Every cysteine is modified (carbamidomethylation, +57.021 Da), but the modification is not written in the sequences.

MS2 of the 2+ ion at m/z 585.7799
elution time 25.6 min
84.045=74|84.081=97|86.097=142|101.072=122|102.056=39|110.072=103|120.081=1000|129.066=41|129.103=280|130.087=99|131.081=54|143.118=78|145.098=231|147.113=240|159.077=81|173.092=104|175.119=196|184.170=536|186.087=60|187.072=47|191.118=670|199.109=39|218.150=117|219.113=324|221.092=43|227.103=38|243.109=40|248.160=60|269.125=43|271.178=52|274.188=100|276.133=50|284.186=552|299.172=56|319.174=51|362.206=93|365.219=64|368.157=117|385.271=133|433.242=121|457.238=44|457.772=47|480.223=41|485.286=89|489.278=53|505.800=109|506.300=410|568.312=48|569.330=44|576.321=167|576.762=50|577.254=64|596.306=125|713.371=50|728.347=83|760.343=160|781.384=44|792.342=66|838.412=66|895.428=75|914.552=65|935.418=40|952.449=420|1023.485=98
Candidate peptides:
  FAGGGGQYANTK | firm
Mods: none
Calculated monoisotopic mass: 1169.5465 Da
Precursor error: -1.1 ppm
Bonds covered: 10 of 11
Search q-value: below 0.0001
From protein: Cation-transporting P-type ATPase N-terminal domain-containing protein (Esi_0016_0197, D7FLP6)
Protein's organism: Ectocarpus siliculosus
Precursor neutral mass: 1169.545 Da
Order not shown by the fragments: G6-Q7
Matched peaks:
84.045  imm. Q-NH3
84.081  imm. K-NH3
101.072  imm. Q
120.081  imm. F
129.066  int(AG)
129.103  y1-H2O
130.087  y1-NH3
147.113  y1
186.087  int(GQ)
191.118  a2
219.113  b2
243.109  int(GGQ)
248.160  y2
276.133  b3
362.206  y3
433.242  y4
596.306  y5
781.384  y7
838.412  y8
895.428  y9
935.418  y10-NH3
952.449  y10
1023.485  y11

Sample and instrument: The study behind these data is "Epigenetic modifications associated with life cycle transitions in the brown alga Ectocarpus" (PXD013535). The origin of the sample is Ectocarpus siliculosus. Sample details: strain: Ec32; material: histones from isolated nuclei; extract: acid-extracted histones, SDS-PAGE gel band, protease digest. The peptides result from digestion with trypsin. Instrument: Q Exactive HF-X; fragmentation: HCD.